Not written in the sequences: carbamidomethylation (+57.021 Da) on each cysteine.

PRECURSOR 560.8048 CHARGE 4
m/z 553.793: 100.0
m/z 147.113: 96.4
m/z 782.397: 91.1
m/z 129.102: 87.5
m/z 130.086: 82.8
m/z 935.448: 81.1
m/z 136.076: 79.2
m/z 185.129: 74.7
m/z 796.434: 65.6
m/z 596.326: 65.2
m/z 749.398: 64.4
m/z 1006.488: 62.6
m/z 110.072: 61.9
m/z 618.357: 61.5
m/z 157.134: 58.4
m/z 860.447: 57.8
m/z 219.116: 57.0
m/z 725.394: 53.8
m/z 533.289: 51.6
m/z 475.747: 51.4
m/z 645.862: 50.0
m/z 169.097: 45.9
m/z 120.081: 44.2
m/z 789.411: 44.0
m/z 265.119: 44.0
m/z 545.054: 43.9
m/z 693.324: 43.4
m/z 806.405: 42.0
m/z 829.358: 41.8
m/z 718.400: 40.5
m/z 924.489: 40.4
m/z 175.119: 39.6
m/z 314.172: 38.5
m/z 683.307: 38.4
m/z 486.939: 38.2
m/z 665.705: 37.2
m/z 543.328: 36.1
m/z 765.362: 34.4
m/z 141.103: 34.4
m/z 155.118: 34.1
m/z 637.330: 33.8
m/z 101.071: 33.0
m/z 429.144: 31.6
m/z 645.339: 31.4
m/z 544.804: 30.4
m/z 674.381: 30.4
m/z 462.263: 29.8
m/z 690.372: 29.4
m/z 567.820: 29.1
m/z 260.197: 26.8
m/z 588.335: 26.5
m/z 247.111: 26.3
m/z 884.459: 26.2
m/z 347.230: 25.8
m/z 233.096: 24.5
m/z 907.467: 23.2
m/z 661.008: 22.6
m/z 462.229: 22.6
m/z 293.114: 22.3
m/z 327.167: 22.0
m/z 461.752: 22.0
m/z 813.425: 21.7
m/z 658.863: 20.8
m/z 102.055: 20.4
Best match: M(ox)VELRHPAVGPIQAHQEALK
Probability: 0.99
Also possible: nothing close
Modified residues: oxidation on M1; Molecular formula: C98H162N30O28S; Share of listed intensity explained: 59%; Bonds covered: 13 of 19; Observed mass: 2239.190 Da
Matched peaks: {"101.071": "imm(Q)", "102.055": "imm(E)", "110.072": "imm(H)", "129.102": "y1-H2O", "130.086": "y1-NH3", "141.103": "internal PA-CO", "147.113": "y1", "157.134": "internal AL-CO", "169.097": "internal PA", "185.129": "internal AL", "219.116": "a2", "247.111": "b2", "260.197": "y2", "314.172": "internal EAL", "475.747": "b8(2+)", "486.939": "y14(3+)", "544.804": "p-CH4SO(4+)", "545.054": "p-CH4SO(4+) iso1", "553.793": "b10(2+)", "567.820": "y10(2+)", "588.335": "y5", "596.326": "y11(2+)", "637.330": "b17(3+)", "645.339": "b5", "645.862": "y12(2+)", "658.863": "b12(2+)", "661.008": "b18(3+)", "718.400": "b6-CH4SO", "725.394": "y6", "749.398": "b14-H2O(2+)", "782.397": "b6", "796.434": "y7", "907.467": "y8-NH3", "924.489": "y8"}

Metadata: The analysed material came from Homo sapiens. The digest was prepared with trypsin. Fragmentation technique: HCD.